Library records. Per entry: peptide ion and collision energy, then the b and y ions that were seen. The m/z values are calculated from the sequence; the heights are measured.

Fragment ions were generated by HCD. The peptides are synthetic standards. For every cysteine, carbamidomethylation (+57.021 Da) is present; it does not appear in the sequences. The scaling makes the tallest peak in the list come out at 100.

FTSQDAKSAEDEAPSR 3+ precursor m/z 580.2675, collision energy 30
[175.119, 9][y(1)] [249.123, 22][b(2)] [359.204, 24][y(3)] [430.241, 18][y(4)] [545.262, 14][y(10)++]
[559.283, 16][y(5)] [580.781, 88][y(11)++] [638.294, 21][y(12)++] [655.281, 6][b(12)++] [674.310, 15][y(6)]
[702.323, 14][y(13)++] [745.840, 100][y(14)++] [796.363, 42][y(15)++] [803.353, 12][y(7)] [874.390, 9][y(8)]
[961.422, 21][y(9)]

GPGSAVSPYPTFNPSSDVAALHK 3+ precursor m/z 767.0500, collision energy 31
[147.113, 21][y(1)] [155.081, 20][b(2)] [212.103, 23][b(3)] [284.172, 34][y(2)] [299.135, 23][b(4)]
[370.172, 14][b(5)] [397.256, 12][y(3)] [468.293, 12][y(4)] [469.241, 23][b(6)] [512.775, 75][y(10)++]
[539.330, 17][y(5)] [556.273, 18][b(7)] [569.796, 10][y(11)++] [638.398, 15][y(6)] [643.330, 6][y(12)++]
[742.381, 45][y(14)++] [753.425, 16][y(7)] [816.389, 53][b(9)] [823.912, 9][y(15)++] [840.457, 24][y(8)]
[872.439, 12][y(16)++] [915.955, 13][y(17)++] [927.489, 26][y(9)] [1014.489, 26][b(11)] [1024.542, 100][y(10)]
[1138.585, 21][y(11)] [1161.557, 10][b(12)] [1275.600, 12][b(13)] [1483.754, 8][y(14)]

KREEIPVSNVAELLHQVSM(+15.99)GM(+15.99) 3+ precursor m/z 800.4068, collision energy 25
[166.053, 27][y(1)] [223.075, 59][y(2)] [370.110, 22][y(3)] [377.216, 1][b(6)++] [426.751, 4][b(7)++]
[457.142, 48][y(4)] [470.267, 3][b(8)++] [524.252, 1][y(9)++] [527.288, 15][b(9)++] [543.289, 1][b(4)]
[556.211, 3][y(5)] [576.822, 30][b(10)++] [612.341, 13][b(11)++] [624.292, 3][y(11)++] [656.373, 7][b(5)]
[673.826, 1][y(12)++] [676.862, 17][b(12)++] [684.269, 2][y(6)] [733.404, 18][b(13)++] [789.946, 15][b(14)++]
[821.328, 10][y(7)] [852.494, 4][b(7)] [858.476, 11][b(15)++] [872.424, 3][y(16)++] [922.505, 21][b(16)++]
[934.412, 6][y(8)] [939.526, 2][b(8)] [972.039, 100][b(17)++] [1015.555, 28][b(18)++] [1047.496, 6][y(9)]
[1053.569, 3][b(9)] [1089.073, 46][b(19)++] [1117.583, 26][b(20)++] [1152.637, 3][b(10)] [1176.539, 6][y(10)]
[1247.576, 9][y(11)] [1352.717, 1][b(12)]

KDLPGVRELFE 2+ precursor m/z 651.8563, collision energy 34
[148.060, 16][y(1)] [244.129, 37][b(2)] [295.129, 13][y(2)] [357.213, 52][b(3)] [383.732, 1][b(7)++]
[408.213, 1][y(3)] [448.253, 3][b(8)++] [454.266, 1][b(4)] [473.753, 16][y(8)++] [504.795, 6][b(9)++]
[511.287, 1][b(5)] [530.295, 4][y(9)++] [578.330, 6][b(10)++] [610.356, 1][b(6)] [693.357, 4][y(5)]
[766.457, 1][b(7)] [792.425, 2][y(6)] [849.446, 12][y(7)] [895.500, 2][b(8)] [946.499, 100][y(8)]
[1008.584, 3][b(9)] [1059.583, 21][y(9)] [1155.652, 1][b(10)] [1174.610, 16][y(10)]

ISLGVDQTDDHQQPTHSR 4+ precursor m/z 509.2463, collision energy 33
[175.119, 12][y(1)] [200.109, 2][y(3)++] [201.123, 71][b(2)] [262.151, 10][y(2)] [299.159, 7][y(5)++]
[371.229, 2][b(4)] [399.210, 9][y(3)] [427.217, 3][y(7)++] [441.201, 3][y(11)+++] [483.887, 3][y(12)+++]
[495.747, 17][y(8)++] [522.229, 10][y(13)+++] [553.260, 19][y(9)++] [555.252, 7][y(14)+++] [574.259, 9][y(15)+++]
[597.310, 56][y(5)] [610.774, 20][y(10)++] [611.954, 10][y(16)+++] [640.965, 3][y(17)+++] [661.298, 48][y(11)++]
[725.327, 26][y(12)++] [782.840, 100][y(13)++] [832.375, 10][y(14)++] [853.427, 13][y(7)] [860.885, 80][y(15)++]
[990.486, 7][y(8)] [1105.513, 3][y(9)]

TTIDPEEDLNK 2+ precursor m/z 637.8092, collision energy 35
[147.113, 13][y(1)] [203.103, 64][b(2)] [261.156, 15][y(2)] [316.187, 1][b(3)] [374.240, 15][y(3)]
[422.706, 37][y(7)++] [431.214, 8][b(4)] [480.219, 3][y(8)++] [489.267, 15][y(4)] [618.309, 15][y(5)]
[747.352, 9][y(6)] [844.405, 100][y(7)] [959.432, 34][y(8)] [1072.516, 16][y(9)]

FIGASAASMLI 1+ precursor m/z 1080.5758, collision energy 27
[476.250, 29][b(5)] [547.287, 64][b(6)] [618.325, 83][b(7)] [705.357, 76][b(8)] [836.397, 100][b(9)]
[949.481, 65][b(10)]